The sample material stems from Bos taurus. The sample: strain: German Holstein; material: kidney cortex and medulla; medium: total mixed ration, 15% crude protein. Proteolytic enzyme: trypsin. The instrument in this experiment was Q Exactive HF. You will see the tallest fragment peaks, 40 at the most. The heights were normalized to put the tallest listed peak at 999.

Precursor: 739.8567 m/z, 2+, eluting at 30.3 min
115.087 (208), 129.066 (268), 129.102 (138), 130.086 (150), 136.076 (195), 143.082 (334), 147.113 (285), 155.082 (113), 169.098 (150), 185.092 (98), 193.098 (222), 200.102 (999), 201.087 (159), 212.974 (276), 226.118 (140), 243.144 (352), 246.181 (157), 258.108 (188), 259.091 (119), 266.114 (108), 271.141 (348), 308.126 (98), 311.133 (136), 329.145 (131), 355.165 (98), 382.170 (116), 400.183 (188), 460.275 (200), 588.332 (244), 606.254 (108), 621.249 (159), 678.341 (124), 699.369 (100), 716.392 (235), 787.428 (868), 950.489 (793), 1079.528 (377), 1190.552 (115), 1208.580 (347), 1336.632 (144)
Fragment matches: b3 200.10 | y7 787.43 | y8 950.49 | y9 1079.53 | a4 243.14 | b4 271.14 | y10 1208.58 | b2 143.08 | y1 147.11 | internal AG 129.07 | y5 588.33 | y6 716.39 | a2 115.09 | y4 460.28 | immonium Y 136.08 | b5 400.18 | internal GAE 258.11 | internal AE 201.09 | y2 246.18 | y1-NH3 130.09 | y12 1336.63 | y1-H2O 129.10 | internal AGAE 329.15 | internal EE 259.09 | b5-H2O 382.17 | y10-H2O 1190.55 | y6-NH3 699.37
Putative IDs:
#1 AAGAEEYAQQDVVK	firm
PTMs: none; Theoretical neutral mass: 1477.7049 Da; Error: -4.1 ppm